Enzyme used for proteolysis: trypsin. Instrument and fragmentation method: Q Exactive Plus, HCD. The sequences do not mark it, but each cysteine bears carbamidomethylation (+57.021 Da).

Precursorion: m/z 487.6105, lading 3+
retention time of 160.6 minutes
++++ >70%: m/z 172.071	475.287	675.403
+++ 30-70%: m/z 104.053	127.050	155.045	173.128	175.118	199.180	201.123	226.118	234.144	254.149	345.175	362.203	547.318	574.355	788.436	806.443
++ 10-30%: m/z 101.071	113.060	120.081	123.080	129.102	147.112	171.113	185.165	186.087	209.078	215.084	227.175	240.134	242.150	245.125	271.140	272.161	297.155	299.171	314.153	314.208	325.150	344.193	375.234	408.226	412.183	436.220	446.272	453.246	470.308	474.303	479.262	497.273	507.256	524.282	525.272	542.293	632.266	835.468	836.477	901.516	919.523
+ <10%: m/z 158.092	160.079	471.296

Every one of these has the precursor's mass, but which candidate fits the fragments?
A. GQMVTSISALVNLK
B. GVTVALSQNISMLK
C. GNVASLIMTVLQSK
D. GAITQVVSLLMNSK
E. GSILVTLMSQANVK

Selected: C, GNVASLIMTVLQSK. Number of matched b and y ions: 2 for A, 1 for B, 11 for C, 3 for D and 1 for E.

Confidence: 0.99
Fragment annotation:
Q immonium	101.07
M immonium	104.05
y1-H2O	129.10
y1	147.11
b2-NH3	155.05
internal VA	171.11
b2	172.07
internal SL-CO	173.13
internal LI-CO	199.18
internal SL	201.12
internal LI	227.18
y2	234.14
internal LQ	242.15
internal ASL-H2O	254.15
b3	271.14
internal ASL	272.16
internal SLI	314.21
b4-NH3	325.15
y3-H2O	344.19
y3-NH3	345.18
y3	362.20
b5-NH3	412.18
y4	475.29
b6-H2O	524.28
b6	542.29
y5	574.36
y6	675.40
y7-H2O	788.44
y7	806.44
y8-H2O	901.52
y8	919.52